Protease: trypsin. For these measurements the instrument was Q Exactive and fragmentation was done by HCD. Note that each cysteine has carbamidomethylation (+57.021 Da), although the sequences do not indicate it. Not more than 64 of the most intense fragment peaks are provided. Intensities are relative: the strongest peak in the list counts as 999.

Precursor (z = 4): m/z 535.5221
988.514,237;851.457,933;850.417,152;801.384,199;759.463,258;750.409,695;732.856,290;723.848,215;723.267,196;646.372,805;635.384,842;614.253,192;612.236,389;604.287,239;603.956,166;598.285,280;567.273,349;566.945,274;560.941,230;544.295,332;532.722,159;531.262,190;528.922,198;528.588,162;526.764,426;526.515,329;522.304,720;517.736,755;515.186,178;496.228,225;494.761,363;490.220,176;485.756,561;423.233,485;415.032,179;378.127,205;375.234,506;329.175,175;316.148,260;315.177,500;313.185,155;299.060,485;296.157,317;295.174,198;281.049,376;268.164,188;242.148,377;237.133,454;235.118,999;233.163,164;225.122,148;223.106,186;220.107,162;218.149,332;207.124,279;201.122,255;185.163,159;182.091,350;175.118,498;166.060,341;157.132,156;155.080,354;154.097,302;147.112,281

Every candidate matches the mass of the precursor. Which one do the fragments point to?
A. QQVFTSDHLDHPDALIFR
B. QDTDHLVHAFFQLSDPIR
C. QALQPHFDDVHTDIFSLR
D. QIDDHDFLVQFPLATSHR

Option C. Looking at matched b and y ions, we get 1 for A, 2 for B, 13 for C and 2 for D.

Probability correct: 0.99
Assignments:
235.118 → int(PH)
851.457 → y7
635.384 → y5
517.736 → b9-H2O++
522.304 → y4
750.409 → y6
485.756 → y8-H2O++
375.234 → y3
175.118 → y1
423.233 → b4-H2O
237.133 → int(VH)
612.236 → int(PHFDD)
242.148 → int(LQ)
494.761 → y8++
182.091 → b2-H2O
567.273 → b10-H2O++
544.295 → y9++
296.157 → b3-NH3
732.856 → y12++
207.124 → int(PH-CO)
566.945 → y14+++
201.122 → int(SL)
988.514 → y8
723.848 → y12-H2O++
378.127 → int(FDD)
801.384 → y13++
295.174 → b3-H2O
531.262 → prec-NH3++++
515.186 → int(HFDD)
329.175 → b6-H2O++
313.185 → b3